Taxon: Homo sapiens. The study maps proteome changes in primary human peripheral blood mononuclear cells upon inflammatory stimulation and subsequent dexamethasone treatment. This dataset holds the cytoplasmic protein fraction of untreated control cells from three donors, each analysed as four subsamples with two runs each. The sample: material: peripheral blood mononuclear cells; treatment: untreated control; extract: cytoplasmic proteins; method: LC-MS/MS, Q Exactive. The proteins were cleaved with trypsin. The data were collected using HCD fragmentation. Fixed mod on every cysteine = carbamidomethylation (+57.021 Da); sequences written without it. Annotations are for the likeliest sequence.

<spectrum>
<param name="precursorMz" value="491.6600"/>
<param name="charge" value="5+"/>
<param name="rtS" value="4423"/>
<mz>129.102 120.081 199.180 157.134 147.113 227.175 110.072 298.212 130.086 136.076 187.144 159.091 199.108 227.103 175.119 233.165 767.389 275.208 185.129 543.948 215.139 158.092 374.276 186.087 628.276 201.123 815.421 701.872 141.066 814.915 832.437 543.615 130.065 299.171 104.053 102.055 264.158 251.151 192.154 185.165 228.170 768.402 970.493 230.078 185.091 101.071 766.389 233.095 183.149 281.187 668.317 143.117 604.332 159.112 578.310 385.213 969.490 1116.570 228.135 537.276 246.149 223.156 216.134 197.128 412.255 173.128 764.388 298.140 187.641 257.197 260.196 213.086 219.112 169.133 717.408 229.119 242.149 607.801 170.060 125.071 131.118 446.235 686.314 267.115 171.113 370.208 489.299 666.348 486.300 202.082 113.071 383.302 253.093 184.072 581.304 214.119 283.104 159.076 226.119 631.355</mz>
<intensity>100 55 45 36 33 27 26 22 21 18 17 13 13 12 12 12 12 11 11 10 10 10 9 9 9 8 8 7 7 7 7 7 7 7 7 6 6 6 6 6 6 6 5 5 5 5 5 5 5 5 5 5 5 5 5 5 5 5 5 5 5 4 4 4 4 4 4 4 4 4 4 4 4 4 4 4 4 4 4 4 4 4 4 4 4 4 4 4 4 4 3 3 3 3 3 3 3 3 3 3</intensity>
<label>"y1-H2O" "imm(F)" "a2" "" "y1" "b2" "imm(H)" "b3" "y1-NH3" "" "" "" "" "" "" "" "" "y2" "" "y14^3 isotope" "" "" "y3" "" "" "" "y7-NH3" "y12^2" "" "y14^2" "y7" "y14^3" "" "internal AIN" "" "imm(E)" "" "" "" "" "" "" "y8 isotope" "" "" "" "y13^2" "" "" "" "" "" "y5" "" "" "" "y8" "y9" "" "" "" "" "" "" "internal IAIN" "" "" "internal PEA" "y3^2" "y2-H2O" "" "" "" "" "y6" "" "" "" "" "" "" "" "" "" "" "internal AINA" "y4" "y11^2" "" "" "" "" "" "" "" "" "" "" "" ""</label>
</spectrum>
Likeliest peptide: LIAINANDPEASKFHDIDDVKK via the M+1 peak (highly likely)
Mods: none | Chemical formula: C108H173N29O36 | Monoisotopic mass: 2452.2598 Da | Intensity explained: 51% | Cleavages seen: 15 of 21 | From protein: Inorganic pyrophosphatase 2, mitochondrial (PPA2, Q9H2U2) | Position in protein: 204-225 | Organism: Homo sapiens | Measured neutral mass: 2453.264 Da (M+1 peak) | Residues whose order the peaks leave open: I4-D8, S12-K13